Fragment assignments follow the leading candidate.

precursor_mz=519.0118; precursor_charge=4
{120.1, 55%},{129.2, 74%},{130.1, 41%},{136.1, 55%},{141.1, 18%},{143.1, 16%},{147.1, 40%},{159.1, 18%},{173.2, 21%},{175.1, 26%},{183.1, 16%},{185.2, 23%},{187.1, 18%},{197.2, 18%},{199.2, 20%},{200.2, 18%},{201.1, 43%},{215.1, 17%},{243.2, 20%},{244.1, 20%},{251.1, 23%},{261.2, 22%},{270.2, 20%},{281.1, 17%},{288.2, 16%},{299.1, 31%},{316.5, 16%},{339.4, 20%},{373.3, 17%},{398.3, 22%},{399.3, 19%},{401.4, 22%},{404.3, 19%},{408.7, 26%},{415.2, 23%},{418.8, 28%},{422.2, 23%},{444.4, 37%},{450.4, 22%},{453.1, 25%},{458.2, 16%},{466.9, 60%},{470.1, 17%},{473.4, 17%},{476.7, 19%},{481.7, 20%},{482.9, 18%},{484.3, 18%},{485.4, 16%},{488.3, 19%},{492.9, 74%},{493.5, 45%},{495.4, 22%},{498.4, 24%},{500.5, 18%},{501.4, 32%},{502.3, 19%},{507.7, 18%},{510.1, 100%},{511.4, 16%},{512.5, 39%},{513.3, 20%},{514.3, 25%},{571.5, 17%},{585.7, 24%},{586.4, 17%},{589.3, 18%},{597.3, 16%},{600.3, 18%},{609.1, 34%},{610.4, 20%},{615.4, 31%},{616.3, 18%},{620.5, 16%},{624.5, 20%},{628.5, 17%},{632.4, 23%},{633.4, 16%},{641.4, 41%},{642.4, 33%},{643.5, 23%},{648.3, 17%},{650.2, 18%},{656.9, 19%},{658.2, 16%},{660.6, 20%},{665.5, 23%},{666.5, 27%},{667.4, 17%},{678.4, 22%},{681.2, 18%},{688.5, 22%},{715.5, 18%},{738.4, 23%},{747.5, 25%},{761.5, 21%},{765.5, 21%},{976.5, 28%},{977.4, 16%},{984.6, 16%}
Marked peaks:
* 147.1 = y1 +K
* 373.3 = y3 +LI
* 688.5 = y6 +GEE
* 444.4 = y8++ +AK
* 984.6 = y9 +P
* 492.9 = y9++
* 650.2 = y12++ +SNI
* 500.5 = b4
* 615.4 = b5 +D
* 976.5 = b8 +C[+57.0215]SN
* 129.2 = y1-H2O
* 201.1 = a2
* 977.4 = b8 13C
Candidate sequences:
  DLRDDC[+57.0215]SNIPAKGEELIK, high
PTMs: carbamidomethylation on C6; Elemental formula: C86H145N25O32S; Error: -1.3 ppm; Intensity explained: 17%; Species: Exaiptasia diaphana; Observed mass: 2072.018 Da; Residues whose order the peaks leave open: D1-D4, S7-N8, A11-K12, G13-E15

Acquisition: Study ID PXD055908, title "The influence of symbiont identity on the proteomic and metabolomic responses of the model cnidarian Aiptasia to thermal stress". Taxon: Exaiptasia diaphana. Conditions of this sample: material: host tissue fraction (symbionts removed). Digestion: trypsin. The measurements used Orbitrap Fusion Lumos as the mass spectrometer and HCD for fragmentation. MS2 resolution: low (0.5 m/z tolerance).